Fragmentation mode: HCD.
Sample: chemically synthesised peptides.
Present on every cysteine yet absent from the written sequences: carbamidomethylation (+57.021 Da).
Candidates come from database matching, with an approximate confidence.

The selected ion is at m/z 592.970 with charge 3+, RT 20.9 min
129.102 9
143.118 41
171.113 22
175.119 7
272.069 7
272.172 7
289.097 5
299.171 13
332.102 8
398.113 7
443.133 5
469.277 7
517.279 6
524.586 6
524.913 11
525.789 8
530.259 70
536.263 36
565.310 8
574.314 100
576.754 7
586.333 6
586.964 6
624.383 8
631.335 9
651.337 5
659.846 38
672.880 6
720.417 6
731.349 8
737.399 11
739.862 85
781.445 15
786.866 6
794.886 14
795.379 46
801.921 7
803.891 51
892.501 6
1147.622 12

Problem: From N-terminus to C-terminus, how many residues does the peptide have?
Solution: 17 residues.

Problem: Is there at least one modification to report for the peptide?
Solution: No, none to report.

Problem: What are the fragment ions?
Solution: 175.12 (y1 +R), 720.42 (y6), 892.50 (y8 +TA), 525.79 (y10++ +GT), 1147.62 (y11 +P), 574.31 (y11++), 631.34 (y12++ +N), 659.85 (y13++ +G), 739.86 (y14++ +C), 803.89 (y15++ +Q), 536.26 (y15+++), 171.11 (b2 +AV), 299.17 (b3 +Q), 517.28 (y10-NH3++), 565.31 (y11-H2O++), 651.34 (y13-NH3++), 731.35 (y14-NH3++), 794.89 (y15-H2O++), 795.38 (y15-NH3++), 143.12 (a2), 586.96 (precursor-H2O+++), 289.10 (internal-QC), 332.10 (internal-CGN)

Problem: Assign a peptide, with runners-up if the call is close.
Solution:
#1 AVQCGNPGTTANGKVFR	strong, 90%